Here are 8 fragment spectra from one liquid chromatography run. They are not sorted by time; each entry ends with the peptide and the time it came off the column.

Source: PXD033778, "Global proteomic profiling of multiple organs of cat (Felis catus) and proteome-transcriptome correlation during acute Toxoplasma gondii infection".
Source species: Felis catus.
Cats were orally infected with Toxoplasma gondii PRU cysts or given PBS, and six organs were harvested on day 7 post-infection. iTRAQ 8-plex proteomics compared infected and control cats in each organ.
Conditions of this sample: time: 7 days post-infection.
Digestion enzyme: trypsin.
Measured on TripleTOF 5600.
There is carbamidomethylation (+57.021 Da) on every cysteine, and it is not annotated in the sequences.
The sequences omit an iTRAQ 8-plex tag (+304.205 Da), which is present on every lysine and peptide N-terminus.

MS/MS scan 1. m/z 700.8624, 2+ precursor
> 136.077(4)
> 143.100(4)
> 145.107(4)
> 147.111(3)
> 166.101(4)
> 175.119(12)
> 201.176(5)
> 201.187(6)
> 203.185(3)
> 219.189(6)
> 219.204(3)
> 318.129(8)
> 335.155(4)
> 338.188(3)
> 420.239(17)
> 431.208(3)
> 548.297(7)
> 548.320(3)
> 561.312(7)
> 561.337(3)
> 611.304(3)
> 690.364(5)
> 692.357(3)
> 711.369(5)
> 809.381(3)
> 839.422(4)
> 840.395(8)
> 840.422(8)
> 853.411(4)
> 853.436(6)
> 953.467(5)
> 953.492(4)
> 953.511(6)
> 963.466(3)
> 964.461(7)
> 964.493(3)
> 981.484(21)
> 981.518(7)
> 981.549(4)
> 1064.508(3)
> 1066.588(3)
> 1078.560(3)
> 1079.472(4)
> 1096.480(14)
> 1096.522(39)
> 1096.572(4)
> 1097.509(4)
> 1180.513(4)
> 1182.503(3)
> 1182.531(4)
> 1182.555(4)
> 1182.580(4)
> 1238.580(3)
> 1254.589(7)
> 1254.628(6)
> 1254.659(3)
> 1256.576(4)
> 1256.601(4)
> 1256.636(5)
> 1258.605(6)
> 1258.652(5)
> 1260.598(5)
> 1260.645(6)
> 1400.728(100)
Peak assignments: y1 at 175.119, y2 at 335.155, y4 at 561.312, y5 at 690.364, y6 at 853.411, y7 at 981.484, b1 at 420.239, b2 at 548.297, b3 at 711.369, b4 at 840.395, b5 at 953.492, b6 at 1066.588, y2-NH3 at 318.129, y3-NH3 at 431.208, y7-H2O at 963.466, y7-NH3 at 964.461, parent-NH3^2+ at 692.357, Y immonium at 136.077
Candidate peptides: {"DQYELLCR": "very high, 99%"}
Recorded at 25.0 min

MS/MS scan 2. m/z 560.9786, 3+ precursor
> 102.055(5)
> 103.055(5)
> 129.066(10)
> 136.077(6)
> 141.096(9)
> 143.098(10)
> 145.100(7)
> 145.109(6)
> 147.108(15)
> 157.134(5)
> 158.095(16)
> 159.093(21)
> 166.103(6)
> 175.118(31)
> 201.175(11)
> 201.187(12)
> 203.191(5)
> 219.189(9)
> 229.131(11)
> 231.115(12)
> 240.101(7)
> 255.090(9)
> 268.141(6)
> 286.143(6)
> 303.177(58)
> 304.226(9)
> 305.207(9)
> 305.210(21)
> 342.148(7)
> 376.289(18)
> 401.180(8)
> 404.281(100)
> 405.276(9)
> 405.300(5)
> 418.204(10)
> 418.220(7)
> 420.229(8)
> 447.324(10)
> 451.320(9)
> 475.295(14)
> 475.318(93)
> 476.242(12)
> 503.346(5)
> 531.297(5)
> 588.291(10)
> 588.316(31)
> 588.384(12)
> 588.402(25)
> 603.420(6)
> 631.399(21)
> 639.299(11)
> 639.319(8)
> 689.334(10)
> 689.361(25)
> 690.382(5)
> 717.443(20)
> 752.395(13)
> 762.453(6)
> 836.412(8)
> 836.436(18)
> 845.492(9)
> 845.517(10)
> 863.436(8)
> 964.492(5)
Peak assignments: y1 at 175.118, y3 at 303.177, y4 at 418.204, y5 at 531.297, y6 at 588.316, y7 at 689.361, y8 at 836.436, y9 at 964.492, y12^2+ at 639.319, b1 at 404.281, b2 at 475.318, b3 at 588.402, b4 at 717.443, b5 at 845.492, y1-NH3 at 158.095, y2-NH3 at 229.131, y4-NH3 at 401.180, y6-NH3^2+ at 286.143, a1 at 376.289, a2 at 447.324, internal GA at 129.066, E immonium at 102.055, tag ion at 305.210
Candidate peptides: {"VALEQFTGLDGAR": "very high, 99%"}
Recorded at 36.8 min

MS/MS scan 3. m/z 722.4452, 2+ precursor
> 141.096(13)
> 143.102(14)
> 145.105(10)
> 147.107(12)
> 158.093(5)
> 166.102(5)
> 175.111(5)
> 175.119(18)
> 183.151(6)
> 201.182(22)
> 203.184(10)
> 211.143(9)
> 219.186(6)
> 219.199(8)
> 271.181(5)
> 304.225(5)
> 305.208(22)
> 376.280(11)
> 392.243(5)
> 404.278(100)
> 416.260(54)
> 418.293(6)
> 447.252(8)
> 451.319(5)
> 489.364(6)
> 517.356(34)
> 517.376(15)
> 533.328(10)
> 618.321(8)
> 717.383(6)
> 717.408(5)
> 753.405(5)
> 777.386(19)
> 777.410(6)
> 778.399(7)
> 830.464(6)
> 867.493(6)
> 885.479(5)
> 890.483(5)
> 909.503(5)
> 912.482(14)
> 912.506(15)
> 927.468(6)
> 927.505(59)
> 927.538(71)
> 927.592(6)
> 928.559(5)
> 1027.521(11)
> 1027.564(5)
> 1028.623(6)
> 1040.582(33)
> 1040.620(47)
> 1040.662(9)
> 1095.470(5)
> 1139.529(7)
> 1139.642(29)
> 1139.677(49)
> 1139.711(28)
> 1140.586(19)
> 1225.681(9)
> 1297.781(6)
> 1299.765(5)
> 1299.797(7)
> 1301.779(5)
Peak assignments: y1 at 175.119, y4 at 416.260, y6 at 618.321, y7 at 717.383, y8 at 830.464, y9 at 927.538, y10 at 1040.620, b1 at 404.278, b2 at 517.356, b7 at 1028.623, y1-NH3 at 158.093, y2-NH3 at 271.181, y9-H2O at 909.503, a1 at 376.280, a2 at 489.364
Candidate peptides: {"VIPLVSDAGLR": "very high, 99%"}
Recorded at 37.7 min

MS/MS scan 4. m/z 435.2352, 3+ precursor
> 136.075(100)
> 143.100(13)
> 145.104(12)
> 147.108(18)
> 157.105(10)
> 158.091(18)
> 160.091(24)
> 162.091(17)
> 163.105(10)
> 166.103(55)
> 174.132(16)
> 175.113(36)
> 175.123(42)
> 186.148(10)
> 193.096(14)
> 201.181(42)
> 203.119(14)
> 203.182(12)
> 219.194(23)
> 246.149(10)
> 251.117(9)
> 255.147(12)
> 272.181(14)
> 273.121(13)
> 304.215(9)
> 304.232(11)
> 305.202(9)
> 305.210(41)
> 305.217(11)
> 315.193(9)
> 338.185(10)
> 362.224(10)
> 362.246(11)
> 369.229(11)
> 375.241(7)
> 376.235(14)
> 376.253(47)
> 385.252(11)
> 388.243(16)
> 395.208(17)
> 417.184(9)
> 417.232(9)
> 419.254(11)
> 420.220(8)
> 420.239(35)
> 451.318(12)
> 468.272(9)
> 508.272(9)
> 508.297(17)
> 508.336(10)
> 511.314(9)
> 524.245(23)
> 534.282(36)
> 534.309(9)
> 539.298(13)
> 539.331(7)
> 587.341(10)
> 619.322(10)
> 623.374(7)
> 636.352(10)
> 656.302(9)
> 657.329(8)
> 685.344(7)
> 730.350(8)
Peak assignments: y1 at 175.123, y2 at 338.185, y3 at 395.208, y4 at 508.297, y5 at 636.352, b1 at 376.253, y1-NH3 at 158.091, y5-NH3 at 619.322, Y immonium at 136.075, tag ion at 305.217
Candidate peptides: {"AYEQLGYR": "very high, 99%"}
Recorded at 22.4 min

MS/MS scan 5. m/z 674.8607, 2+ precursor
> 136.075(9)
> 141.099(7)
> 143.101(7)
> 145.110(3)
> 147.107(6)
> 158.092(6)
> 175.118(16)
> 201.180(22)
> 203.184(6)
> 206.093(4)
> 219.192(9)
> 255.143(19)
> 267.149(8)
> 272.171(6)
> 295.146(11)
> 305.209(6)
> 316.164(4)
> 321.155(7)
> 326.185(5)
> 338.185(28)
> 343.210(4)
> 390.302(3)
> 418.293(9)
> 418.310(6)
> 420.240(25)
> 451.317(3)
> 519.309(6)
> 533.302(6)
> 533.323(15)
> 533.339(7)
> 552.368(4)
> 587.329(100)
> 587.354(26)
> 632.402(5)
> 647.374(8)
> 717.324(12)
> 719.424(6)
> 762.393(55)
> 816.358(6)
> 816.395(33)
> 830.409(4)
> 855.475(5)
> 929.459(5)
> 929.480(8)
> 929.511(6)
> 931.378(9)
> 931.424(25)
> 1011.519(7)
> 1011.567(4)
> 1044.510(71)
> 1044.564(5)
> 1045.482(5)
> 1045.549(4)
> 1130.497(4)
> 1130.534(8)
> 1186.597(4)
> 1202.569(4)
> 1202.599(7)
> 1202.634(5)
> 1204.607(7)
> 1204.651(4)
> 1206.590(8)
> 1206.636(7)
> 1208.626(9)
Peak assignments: y1 at 175.118, y2 at 272.171, y3 at 343.210, y5 at 587.329, y7 at 830.409, y8 at 929.480, b1 at 420.240, b2 at 519.309, b3 at 647.374, b4 at 762.393, y1-NH3 at 158.092, y2-NH3 at 255.143, y3-NH3 at 326.185, internal PFA at 316.164
Candidate peptides: {"DVQDPFAPR": "very high, 99%"}
Recorded at 25.4 min

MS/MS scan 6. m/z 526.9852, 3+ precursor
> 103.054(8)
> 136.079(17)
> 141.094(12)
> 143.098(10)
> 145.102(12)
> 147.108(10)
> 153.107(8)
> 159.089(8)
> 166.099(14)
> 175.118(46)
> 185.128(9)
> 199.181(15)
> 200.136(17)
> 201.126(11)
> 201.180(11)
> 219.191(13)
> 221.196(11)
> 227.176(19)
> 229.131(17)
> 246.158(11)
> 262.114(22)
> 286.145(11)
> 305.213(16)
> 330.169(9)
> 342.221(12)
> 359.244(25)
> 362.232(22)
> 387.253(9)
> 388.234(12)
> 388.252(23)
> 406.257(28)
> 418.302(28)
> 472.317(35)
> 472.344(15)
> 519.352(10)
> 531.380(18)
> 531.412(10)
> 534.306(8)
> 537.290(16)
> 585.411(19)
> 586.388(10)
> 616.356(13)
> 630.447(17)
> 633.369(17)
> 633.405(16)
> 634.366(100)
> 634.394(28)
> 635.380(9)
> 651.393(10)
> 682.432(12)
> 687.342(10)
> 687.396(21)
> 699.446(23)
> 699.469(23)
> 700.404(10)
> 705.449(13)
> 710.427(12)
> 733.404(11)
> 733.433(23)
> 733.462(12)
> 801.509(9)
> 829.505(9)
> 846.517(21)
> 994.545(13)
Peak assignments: y1 at 175.118, y2 at 246.158, y3 at 359.244, y4 at 472.317, y5 at 585.411, y6 at 699.446, y7 at 846.517, b1 at 406.257, b2 at 519.352, b3 at 634.366, b4 at 733.433, b6 at 994.545, y2-NH3 at 229.131, y6-NH3 at 682.432, y7-NH3 at 829.505, b3-H2O at 616.356, tag ion at 305.213
Candidate peptides: {"TLDVFNIILAR": "very high, 99%"}
Recorded at 53.9 min

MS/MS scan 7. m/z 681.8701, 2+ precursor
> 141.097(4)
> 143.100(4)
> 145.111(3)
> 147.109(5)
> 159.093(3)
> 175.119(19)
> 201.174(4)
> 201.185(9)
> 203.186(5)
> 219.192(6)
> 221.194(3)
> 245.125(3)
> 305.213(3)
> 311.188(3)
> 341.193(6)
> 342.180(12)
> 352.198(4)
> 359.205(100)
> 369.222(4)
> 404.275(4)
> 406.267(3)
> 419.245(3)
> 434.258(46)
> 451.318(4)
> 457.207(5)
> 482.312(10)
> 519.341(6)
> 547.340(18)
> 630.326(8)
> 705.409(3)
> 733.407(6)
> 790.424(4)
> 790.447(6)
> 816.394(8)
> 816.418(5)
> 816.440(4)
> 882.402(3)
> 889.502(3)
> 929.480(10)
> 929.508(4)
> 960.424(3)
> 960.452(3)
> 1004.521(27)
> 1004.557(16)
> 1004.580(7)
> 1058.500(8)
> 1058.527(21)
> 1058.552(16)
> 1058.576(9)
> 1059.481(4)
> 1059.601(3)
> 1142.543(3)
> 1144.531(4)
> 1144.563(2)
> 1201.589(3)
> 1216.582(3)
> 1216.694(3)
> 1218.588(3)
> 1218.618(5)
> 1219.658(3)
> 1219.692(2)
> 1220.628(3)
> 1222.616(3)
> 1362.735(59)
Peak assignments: y1 at 175.119, y3 at 359.205, y6 at 630.326, y7 at 816.394, y8 at 929.480, b1 at 434.258, b2 at 547.340, b3 at 733.407, b4 at 790.447, b5 at 889.502, b6 at 1004.521, y2-NH3 at 245.125, y3-H2O at 341.193, y3-NH3 at 342.180, y4-NH3 at 457.207, a1 at 406.267, a2 at 519.341, parent at 1362.735, W immonium at 159.093, tag ion at 305.213
Candidate peptides: {"EIWGVDPSR": "very high, 99%"}
Recorded at 27.8 min

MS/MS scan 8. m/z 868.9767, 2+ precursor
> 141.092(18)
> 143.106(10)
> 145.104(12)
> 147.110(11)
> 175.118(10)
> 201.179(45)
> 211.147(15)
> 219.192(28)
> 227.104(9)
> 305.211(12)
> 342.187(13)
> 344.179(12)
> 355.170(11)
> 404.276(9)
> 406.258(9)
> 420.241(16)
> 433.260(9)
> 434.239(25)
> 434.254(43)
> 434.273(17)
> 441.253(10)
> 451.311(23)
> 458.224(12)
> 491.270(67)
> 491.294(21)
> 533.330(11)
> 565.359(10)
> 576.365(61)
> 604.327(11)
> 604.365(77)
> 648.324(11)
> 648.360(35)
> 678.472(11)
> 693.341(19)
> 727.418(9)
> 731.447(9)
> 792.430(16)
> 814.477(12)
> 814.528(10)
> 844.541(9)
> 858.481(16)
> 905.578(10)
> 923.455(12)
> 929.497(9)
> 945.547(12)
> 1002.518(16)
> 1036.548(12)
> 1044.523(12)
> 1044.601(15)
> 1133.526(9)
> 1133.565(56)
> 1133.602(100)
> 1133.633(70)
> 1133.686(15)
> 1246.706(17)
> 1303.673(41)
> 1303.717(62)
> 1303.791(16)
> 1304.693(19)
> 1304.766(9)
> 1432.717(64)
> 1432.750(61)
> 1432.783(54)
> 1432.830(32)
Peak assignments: y1 at 175.118, y5 at 693.341, y6 at 792.430, y7 at 923.455, y8 at 1036.548, y9 at 1133.602, y11 at 1303.717, b1 at 434.254, b2 at 491.270, b3 at 604.365, b6 at 945.547, b7 at 1044.601, y2-NH3 at 344.179, a1 at 406.258, a3 at 576.365, internal PLM at 342.187, internal PLMV at 441.253, tag ion at 305.211
Candidate peptides: {"EGLPLMVFANWR": "very high, 99%"}
Recorded at 54.0 min